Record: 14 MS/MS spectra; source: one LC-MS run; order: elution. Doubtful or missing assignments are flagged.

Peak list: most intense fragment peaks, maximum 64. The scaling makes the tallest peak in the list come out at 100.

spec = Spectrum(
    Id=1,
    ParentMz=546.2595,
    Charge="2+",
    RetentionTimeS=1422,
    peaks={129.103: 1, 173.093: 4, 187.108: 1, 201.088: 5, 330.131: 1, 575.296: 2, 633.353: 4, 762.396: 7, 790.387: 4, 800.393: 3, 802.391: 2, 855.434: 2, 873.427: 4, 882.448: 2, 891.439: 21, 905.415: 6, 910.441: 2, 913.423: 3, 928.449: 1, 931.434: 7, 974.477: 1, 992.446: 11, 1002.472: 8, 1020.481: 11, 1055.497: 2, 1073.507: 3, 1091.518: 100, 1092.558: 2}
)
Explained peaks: 575.30 -> y5, 790.39 -> y7 +SQ, 905.42 -> y8 +D, 992.45 -> y9 +S, 187.11 -> b2 +VS, 910.44 -> b9, 882.45 -> a9, 1091.52 -> precursor
Plausible peptides:
1) VSDSQGKAHY - 90%
Modifications: none
Error: +0.1 ppm
Bond coverage: 5 of 9
Source protein: Oxysterol-binding protein 2 (OSBP2, Q969R2)
Location: 735-744
Protein's organism: Homo sapiens
Precursor neutral mass: 1090.504 Da

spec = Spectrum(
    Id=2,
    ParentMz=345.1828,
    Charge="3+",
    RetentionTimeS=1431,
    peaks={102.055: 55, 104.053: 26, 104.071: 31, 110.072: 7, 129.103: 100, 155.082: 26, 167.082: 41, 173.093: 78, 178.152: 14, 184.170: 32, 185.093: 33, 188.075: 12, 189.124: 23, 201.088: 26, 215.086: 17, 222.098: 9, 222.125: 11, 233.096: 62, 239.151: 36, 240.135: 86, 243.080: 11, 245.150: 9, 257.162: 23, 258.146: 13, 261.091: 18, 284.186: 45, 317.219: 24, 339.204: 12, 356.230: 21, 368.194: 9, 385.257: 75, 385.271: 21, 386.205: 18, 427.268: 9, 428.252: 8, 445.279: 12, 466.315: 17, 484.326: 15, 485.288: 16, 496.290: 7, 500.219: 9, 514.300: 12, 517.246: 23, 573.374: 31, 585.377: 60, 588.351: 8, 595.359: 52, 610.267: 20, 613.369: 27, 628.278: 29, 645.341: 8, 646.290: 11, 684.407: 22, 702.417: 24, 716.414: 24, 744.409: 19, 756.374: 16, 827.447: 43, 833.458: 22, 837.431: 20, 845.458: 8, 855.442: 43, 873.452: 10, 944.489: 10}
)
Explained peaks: 189.12 -> y2 +VA, 317.22 -> y3 +K, 445.28 -> y4 +Q, 573.37 -> y5 +K, 702.42 -> y6 +E, 833.46 -> y7 +M, 201.09 -> b2 +AE, 944.49 -> b8, 427.27 -> y4-H2O, 428.25 -> y4-NH3, 684.41 -> y6-H2O, 173.09 -> a2, 102.06 -> imm E, 104.05 -> imm M
Plausible peptides:
1) AEMEKQKVA - 99%
Modifications: none
Error: -0.8 ppm
Bond coverage: 7 of 8
Source protein: Tyrosine-protein phosphatase non-receptor type 23 (PTPN23, Q9H3S7)
Location: 1292-1300
Protein's organism: Homo sapiens
Precursor neutral mass: 1032.527 Da

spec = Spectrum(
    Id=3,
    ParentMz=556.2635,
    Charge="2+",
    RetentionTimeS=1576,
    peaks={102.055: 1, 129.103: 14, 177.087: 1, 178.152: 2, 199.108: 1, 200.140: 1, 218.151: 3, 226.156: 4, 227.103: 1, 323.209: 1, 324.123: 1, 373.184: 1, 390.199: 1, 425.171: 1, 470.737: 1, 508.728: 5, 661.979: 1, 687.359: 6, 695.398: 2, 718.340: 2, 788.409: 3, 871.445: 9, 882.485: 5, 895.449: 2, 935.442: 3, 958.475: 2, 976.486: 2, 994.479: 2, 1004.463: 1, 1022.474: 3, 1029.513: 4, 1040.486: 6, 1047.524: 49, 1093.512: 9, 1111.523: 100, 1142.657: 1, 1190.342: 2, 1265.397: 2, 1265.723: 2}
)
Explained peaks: 177.09 -> y2 +SA, 324.12 -> y3 +M[Oxidation], 425.17 -> y4 +T, 895.45 -> y7 +RWK, 373.18 -> b3 +SER, 687.36 -> b5 +WK, 788.41 -> b6 +T, 935.44 -> b7 +M[Oxidation], 1022.47 -> b8 +S, 871.45 -> b7-CH4SO, 958.48 -> b8-CH4SO, 1004.46 -> b8-H2O, 994.48 -> a8, 1111.52 -> precursor, 102.06 -> imm E
Plausible peptides:
1) SERWKTM[Oxidation]SA - 90%
Modifications: oxidation on M7
Error: -0.3 ppm
Bond coverage: 6 of 8
Precursor neutral mass: 1110.512 Da

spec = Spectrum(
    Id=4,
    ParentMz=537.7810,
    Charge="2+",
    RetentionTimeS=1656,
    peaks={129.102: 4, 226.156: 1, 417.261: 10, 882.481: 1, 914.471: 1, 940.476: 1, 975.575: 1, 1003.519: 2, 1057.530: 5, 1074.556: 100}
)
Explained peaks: 914.47 -> b7, 1074.56 -> precursor
Plausible peptides:
1) REEELTRAA - 60%
Precursor neutral mass: 1073.547 Da

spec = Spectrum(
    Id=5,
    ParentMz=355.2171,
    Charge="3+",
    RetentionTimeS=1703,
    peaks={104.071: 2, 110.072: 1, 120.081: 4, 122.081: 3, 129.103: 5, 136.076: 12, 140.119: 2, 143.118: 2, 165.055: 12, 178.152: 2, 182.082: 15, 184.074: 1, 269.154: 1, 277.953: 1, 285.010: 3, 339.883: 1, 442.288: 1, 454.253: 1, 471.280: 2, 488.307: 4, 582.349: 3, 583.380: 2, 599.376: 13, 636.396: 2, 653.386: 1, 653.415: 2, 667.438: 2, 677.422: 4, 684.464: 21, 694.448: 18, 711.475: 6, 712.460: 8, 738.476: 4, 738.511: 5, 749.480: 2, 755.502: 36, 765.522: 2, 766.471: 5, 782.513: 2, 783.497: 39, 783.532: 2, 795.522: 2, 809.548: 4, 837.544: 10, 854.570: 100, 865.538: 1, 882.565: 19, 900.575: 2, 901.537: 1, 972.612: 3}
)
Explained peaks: 182.08 -> y1 +Y, 471.28 -> b4, 599.38 -> b5 +K, 712.46 -> b6 +I, 783.50 -> b7 +A, 882.57 -> b8 +V, 454.25 -> b4-NH3, 582.35 -> b5-NH3, 694.45 -> b6-H2O, 766.47 -> b7-NH3, 865.54 -> b8-NH3, 684.46 -> a6, 755.50 -> a7, 854.57 -> a8, 136.08 -> imm Y
Plausible peptides:
1) RRSAKIAVY - 99%
Modifications: none
Error: -0.3 ppm
Bond coverage: 5 of 8
Source protein: Zinc finger protein 512 (ZNF512, Q96ME7)
Location: 340-348
Protein's organism: Homo sapiens
Precursor neutral mass: 1062.629 Da

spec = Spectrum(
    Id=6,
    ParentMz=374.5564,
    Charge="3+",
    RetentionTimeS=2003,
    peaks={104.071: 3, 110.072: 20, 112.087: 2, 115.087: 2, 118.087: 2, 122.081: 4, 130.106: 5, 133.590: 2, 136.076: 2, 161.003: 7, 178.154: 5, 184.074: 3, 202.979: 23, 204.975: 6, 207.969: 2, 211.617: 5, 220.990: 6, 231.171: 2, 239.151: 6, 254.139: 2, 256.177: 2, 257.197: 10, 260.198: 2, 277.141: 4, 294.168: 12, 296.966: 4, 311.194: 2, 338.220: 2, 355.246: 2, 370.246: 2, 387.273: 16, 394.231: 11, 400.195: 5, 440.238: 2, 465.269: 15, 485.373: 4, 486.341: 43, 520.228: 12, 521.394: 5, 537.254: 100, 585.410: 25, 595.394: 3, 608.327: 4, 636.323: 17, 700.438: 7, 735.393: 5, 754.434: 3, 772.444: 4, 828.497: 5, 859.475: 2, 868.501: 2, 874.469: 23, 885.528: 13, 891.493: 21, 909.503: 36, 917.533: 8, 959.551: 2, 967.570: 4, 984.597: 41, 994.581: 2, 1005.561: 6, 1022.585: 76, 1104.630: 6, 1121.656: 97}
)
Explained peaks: 118.09 -> y1 +V, 231.17 -> y2 +I, 387.27 -> y3 +R, 486.34 -> y4 +V, 585.41 -> y5 +V, 700.44 -> y6 +D, 828.50 -> y7 +Q, 984.60 -> y8 +R, 294.17 -> b2 +HR, 211.62 -> b3++ +Q, 537.25 -> b4 +D, 636.32 -> b5 +V, 735.39 -> b6 +V, 891.49 -> b7 +R, 370.25 -> y3-NH3, 967.57 -> y8-NH3, 277.14 -> b2-NH3, 520.23 -> b4-NH3, 874.47 -> b7-NH3, 394.23 -> a3, 608.33 -> a5, 1121.66 -> precursor, 256.18 -> int VR, 355.25 -> int VVR, 400.20 -> int RQD, 110.07 -> imm H, 112.09 -> imm R-NH3
Plausible peptides:
1) HRQDVVRIV - 99%
Modifications: none
Error: +0.8 ppm
Bond coverage: 8 of 8
Source protein: [Pyruvate dehydrogenase [acetyl-transferring]]-phosphatase 1, mitochondrial (PDP1, Q9P0J1)
Location: 425-433
Protein's organism: Homo sapiens
Precursor neutral mass: 1120.647 Da

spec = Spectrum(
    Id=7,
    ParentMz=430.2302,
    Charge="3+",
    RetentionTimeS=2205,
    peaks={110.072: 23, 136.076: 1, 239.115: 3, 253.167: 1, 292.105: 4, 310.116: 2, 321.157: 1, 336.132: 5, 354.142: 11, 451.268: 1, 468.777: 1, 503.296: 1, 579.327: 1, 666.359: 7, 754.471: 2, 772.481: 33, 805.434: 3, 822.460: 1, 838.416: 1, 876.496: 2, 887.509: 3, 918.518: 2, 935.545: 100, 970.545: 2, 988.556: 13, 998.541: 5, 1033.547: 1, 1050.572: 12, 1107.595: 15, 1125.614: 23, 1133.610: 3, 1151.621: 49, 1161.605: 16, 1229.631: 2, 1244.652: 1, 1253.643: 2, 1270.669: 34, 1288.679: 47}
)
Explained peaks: 451.27 -> y3 +LRY, 579.33 -> y4 +Q, 666.36 -> y5 +S, 822.46 -> y6 +R, 935.55 -> y7 +I, 1050.57 -> y8 +D, 1151.62 -> y9 +T, 239.12 -> b2 +HT, 354.14 -> b3 +D, 838.42 -> b7, 321.16 -> y2-NH3, 805.43 -> y6-NH3, 918.52 -> y7-NH3, 1033.55 -> y8-NH3, 1133.61 -> y9-H2O, 336.13 -> b3-H2O, 1288.68 -> precursor, 110.07 -> imm H, 136.08 -> imm Y
Plausible peptides:
1) HTDIRSQLRY - 99%
Modifications: none
Error: +0.3 ppm
Bond coverage: 7 of 9
Source protein: Chaperone Ric-8B (RIC8B, Q9NVN3)
Location: 175-184
Protein's organism: Homo sapiens
Precursor neutral mass: 1287.669 Da

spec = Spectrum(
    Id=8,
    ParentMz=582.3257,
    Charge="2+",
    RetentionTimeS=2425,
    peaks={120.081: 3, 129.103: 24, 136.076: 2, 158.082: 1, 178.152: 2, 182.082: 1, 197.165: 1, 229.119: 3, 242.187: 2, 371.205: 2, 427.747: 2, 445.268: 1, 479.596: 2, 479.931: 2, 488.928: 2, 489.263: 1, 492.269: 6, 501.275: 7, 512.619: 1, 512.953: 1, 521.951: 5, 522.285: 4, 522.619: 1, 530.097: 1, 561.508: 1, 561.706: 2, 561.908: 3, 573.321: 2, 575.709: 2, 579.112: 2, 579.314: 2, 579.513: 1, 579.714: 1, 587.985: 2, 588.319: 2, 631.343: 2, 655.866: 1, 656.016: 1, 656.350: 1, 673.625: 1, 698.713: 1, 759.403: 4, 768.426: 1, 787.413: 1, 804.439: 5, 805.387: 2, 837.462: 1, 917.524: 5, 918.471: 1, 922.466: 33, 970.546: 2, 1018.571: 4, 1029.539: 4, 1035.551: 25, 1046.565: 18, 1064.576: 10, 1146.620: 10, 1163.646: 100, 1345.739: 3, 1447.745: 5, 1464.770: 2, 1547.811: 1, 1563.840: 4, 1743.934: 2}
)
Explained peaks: 631.34 -> y5, 759.40 -> y6 +Q, 922.47 -> y7 +Y, 1035.55 -> y8 +L, 242.19 -> b2 +KL, 804.44 -> b6, 917.52 -> b7 +L, 1046.57 -> b8 +E, 229.12 -> y2-H2O, 787.41 -> b6-NH3, 1029.54 -> b8-NH3, 1018.57 -> a8, 573.32 -> precursor-H2O++, 1163.65 -> precursor, 136.08 -> imm Y
Plausible peptides:
1) KLYQRDLEV - 99%
Modifications: none
Error: +1.9 ppm
Bond coverage: 7 of 8
Source protein: RAD51-associated protein 1 (RAD51AP1, Q96B01)
Location: 93-101
Protein's organism: Homo sapiens
Precursor neutral mass: 1162.637 Da

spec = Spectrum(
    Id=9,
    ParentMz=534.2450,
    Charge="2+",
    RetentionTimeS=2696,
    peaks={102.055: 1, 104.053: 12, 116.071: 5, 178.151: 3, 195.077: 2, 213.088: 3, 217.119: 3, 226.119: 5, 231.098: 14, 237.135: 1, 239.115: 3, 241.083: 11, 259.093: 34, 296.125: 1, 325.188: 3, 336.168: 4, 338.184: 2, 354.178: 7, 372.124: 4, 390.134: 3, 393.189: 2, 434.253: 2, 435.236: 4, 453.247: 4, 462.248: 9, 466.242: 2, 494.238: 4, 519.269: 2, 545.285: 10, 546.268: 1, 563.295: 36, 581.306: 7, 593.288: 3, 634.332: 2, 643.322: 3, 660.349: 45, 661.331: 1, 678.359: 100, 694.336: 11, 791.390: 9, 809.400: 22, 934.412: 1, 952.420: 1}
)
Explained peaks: 116.07 -> y1 +P, 217.12 -> y2 +T, 354.18 -> y3 +H, 453.25 -> y4 +V, 581.31 -> y5 +Q, 678.36 -> y6 +P, 809.40 -> y7 +M, 259.09 -> b2 +EE, 390.13 -> b3 +M, 952.42 -> b8, 336.17 -> y3-H2O, 435.24 -> y4-H2O, 563.30 -> y5-H2O, 660.35 -> y6-H2O, 661.33 -> y6-NH3, 791.39 -> y7-H2O, 241.08 -> b2-H2O, 372.12 -> b3-H2O, 934.41 -> b8-H2O, 102.06 -> a1, 231.10 -> a2, 226.12 -> int PQ, 237.14 -> int VH, 239.12 -> int HT, 325.19 -> int PQV, 338.18 -> int VHT, 462.25 -> int PQVH, 466.24 -> int QVHT, 104.05 -> imm M
Plausible peptides:
1) EEMPQVHTP - 99%
Modifications: none
Error: +0.1 ppm
Bond coverage: 7 of 8
Source protein: DNA replication licensing factor MCM3 (MCM3, P25205)
Location: 715-723
Protein's organism: Homo sapiens
Precursor neutral mass: 1066.475 Da

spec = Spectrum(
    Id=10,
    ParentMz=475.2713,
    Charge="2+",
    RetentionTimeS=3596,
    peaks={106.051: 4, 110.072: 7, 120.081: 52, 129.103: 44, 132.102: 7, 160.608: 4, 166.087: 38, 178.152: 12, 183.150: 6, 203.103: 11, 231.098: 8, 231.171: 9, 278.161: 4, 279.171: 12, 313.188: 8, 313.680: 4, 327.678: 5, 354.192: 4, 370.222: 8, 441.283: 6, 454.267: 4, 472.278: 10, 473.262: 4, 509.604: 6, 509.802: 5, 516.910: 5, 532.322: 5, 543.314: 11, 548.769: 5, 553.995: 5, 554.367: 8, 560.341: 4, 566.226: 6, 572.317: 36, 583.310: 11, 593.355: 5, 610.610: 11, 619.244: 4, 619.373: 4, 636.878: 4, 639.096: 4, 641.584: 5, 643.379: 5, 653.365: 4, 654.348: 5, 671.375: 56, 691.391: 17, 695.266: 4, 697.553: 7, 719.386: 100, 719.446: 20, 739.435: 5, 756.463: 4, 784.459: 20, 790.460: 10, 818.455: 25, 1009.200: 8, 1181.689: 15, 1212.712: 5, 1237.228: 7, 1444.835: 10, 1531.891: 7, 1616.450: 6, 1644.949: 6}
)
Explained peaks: 166.09 -> y1 +F, 279.17 -> y2 +L, 719.45 -> y6, 231.10 -> b2 +TE, 472.28 -> b4 +KI, 543.31 -> b5 +A, 671.38 -> b6 +Q, 784.46 -> b7 +L, 454.27 -> b4-H2O, 653.37 -> b6-H2O, 654.35 -> b6-NH3, 327.68 -> b6-NH3++, 203.10 -> a2, 643.38 -> a6, 756.46 -> a7, 313.19 -> int IAQ, 441.28 -> int KIAQ, 120.08 -> imm F
Plausible peptides:
1) TEKIAQLF - 98%
Modifications: none
Error: +0.0 ppm
Bond coverage: 5 of 7
Source protein: Alpha-globin transcription factor CP2 (TFCP2, Q12800)
Location: 441-448
Protein's organism: Homo sapiens
Precursor neutral mass: 948.528 Da

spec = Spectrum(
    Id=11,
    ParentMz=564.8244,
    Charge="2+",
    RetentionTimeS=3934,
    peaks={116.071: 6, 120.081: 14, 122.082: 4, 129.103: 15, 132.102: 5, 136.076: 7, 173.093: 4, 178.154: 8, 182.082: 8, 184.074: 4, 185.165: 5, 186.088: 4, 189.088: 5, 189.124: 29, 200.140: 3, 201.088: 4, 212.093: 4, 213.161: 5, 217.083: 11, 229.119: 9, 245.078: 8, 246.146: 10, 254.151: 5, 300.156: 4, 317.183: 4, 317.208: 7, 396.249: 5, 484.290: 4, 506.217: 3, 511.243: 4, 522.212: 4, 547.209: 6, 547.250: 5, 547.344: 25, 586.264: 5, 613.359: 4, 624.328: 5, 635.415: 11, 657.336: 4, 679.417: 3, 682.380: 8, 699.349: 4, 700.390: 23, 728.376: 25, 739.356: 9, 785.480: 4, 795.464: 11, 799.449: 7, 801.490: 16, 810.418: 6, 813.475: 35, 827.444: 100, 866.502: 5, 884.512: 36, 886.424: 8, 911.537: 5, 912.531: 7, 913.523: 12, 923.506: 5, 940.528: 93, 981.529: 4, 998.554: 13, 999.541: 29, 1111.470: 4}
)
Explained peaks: 189.12 -> y2 +VA, 657.34 -> b5, 728.38 -> b6 +A, 827.44 -> b7 +V, 940.53 -> b8 +I, 810.42 -> b7-NH3, 923.51 -> b8-NH3, 799.45 -> a7, 912.53 -> a8
Plausible peptides:
1) KLWNDAVIVA - 90%
Modifications: none
Error: +0.3 ppm
Bond coverage: 4 of 9
Source protein: Tetratricopeptide repeat protein 17 (TTC17, Q96AE7)
Location: 1065-1074
Protein's organism: Homo sapiens
Precursor neutral mass: 1127.634 Da
Likely co-fragmented peptide: DEFDLFAHH (2+, m/z 565.75): 245.08 -> b2, 511.24 -> y4, 624.33 -> y5, 739.36 -> y6, 886.42 -> y7

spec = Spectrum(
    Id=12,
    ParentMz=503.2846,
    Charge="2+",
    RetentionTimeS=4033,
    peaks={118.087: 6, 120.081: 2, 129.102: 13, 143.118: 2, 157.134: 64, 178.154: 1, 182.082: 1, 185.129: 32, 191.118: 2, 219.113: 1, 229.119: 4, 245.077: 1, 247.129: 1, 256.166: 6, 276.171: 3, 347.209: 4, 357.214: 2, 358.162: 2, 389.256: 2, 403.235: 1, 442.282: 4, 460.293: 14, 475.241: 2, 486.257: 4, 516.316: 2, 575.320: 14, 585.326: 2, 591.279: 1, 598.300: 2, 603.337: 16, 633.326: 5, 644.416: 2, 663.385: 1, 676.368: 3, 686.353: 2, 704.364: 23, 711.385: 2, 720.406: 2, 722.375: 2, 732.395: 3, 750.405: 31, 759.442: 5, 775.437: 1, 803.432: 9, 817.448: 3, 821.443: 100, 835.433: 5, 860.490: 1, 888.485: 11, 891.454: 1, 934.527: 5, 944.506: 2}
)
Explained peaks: 118.09 -> y1 +V, 247.13 -> y2 +E, 475.24 -> y4 +LD, 603.34 -> y5 +K, 750.41 -> y6 +F, 821.44 -> y7 +A, 934.53 -> y8 +L, 185.13 -> b2 +AL, 256.17 -> b3 +A, 403.24 -> b4 +F, 644.42 -> b6 +KL, 759.44 -> b7 +D, 888.49 -> b8 +E, 229.12 -> y2-H2O, 585.33 -> y5-H2O, 732.40 -> y6-H2O, 803.43 -> y7-H2O, 157.13 -> a2, 860.49 -> a8, 191.12 -> int AF-CO, 219.11 -> int AF, 245.08 -> int DE, 276.17 -> int FK, 347.21 -> int AFK, 357.21 -> int KLD, 358.16 -> int LDE, 389.26 -> int FKL, 460.29 -> int LAFK, 486.26 -> int KLDE, 120.08 -> imm F
Plausible peptides:
1) ALAFKLDEV - 99%
Modifications: none
Error: +0.4 ppm
Bond coverage: 8 of 8
Source protein: Sodium/bile acid cotransporter 4 (SLC10A4, Q96EP9)
Location: 158-166
Protein's organism: Homo sapiens
Precursor neutral mass: 1004.555 Da

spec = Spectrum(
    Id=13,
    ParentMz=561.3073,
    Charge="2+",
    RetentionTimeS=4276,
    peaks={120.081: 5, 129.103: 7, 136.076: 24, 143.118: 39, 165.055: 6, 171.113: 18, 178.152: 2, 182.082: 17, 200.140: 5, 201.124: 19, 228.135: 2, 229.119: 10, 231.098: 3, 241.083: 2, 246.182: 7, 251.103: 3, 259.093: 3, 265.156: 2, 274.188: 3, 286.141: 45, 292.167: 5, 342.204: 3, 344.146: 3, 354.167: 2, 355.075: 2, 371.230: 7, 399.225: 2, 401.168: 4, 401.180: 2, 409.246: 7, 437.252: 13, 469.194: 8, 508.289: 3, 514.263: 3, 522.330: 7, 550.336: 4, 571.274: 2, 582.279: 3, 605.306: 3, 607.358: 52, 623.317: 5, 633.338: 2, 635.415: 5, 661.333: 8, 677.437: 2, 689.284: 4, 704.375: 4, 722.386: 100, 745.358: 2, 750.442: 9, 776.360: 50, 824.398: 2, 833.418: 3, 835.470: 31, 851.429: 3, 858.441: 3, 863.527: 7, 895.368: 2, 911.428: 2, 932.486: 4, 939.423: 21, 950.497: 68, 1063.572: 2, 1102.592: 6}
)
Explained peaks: 246.18 -> y2 +KV, 409.25 -> y3 +Y, 522.33 -> y4 +I, 635.42 -> y5 +I, 750.44 -> y6 +D, 863.53 -> y7 +L, 259.09 -> b2 +EE, 241.08 -> b2-H2O, 354.17 -> b3-H2O, 469.19 -> b4-H2O, 582.28 -> b5-H2O, 231.10 -> a2, 136.08 -> imm Y
Plausible peptides:
1) EELDIIYKV - 90%
Modifications: none
Error: -1.4 ppm
Bond coverage: 6 of 8
Source protein: Developmentally-regulated GTP-binding protein 1 (DRG1, Q9Y295)
Location: 256-264
Protein's organism: Homo sapiens
Precursor neutral mass: 1120.600 Da
Likely co-fragmented peptide: GLDIDGIYRV (2+, m/z 560.80): 171.11 -> b2, 274.19 -> y2, 286.14 -> b3, 399.23 -> b4, 437.25 -> y3, 550.34 -> y4, 571.27 -> b6, 607.36 -> y5, 722.39 -> y6, 835.47 -> y7, 950.50 -> y8

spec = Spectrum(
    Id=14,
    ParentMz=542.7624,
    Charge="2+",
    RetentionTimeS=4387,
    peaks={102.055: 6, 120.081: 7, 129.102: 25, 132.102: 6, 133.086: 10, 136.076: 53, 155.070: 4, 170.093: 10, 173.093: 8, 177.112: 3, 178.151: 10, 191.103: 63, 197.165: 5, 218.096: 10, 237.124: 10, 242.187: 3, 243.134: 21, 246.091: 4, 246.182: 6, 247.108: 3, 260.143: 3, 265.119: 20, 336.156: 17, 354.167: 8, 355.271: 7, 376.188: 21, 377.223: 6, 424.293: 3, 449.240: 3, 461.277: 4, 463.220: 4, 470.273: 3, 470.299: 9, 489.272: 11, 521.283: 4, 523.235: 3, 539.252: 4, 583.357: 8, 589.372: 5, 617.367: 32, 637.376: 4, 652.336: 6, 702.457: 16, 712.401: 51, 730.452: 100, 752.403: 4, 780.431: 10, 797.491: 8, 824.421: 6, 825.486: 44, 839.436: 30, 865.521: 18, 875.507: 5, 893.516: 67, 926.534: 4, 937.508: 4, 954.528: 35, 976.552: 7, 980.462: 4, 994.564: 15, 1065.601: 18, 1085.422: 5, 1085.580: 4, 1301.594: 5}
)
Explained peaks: 246.18 -> y2 +KV, 377.22 -> y3 +M, 637.38 -> y5 +FI, 752.40 -> y6 +D, 839.44 -> y7 +S, 246.09 -> b2 +NM, 218.10 -> a2, 120.08 -> imm F
Plausible peptides:
1) NMSDFIMKV - 90%
Modifications: none
Error: +0.9 ppm
Bond coverage: 5 of 8
Source protein: UDP-glucose:glycoprotein glucosyltransferase 2 (UGGT2, Q9NYU1)
Location: 920-928
Protein's organism: Homo sapiens
Precursor neutral mass: 1083.510 Da
Likely co-fragmented peptide: KIIDFIYTA (2+, m/z 542.31): 191.10 -> y2, 242.19 -> b2, 354.17 -> y3, 355.27 -> b3, 470.30 -> b4, 617.37 -> b5, 730.45 -> b6, 893.52 -> b7, 994.56 -> b8

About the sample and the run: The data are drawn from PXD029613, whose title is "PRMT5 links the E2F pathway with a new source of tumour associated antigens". Species: Homo sapiens. Immunopeptidomics of HLA class I peptides from HCT116 colon cancer cells treated with the PRMT5 inhibitor T1-44 or DMSO vehicle. The aim is to find retained-intron-derived peptides presented on MHC class I after PRMT5 inhibition. Sample conditions: strain: HCT116; material: colon cancer cells. No digest: the peptides were measured without adding a protease. These spectra were measured on Orbitrap Fusion Lumos.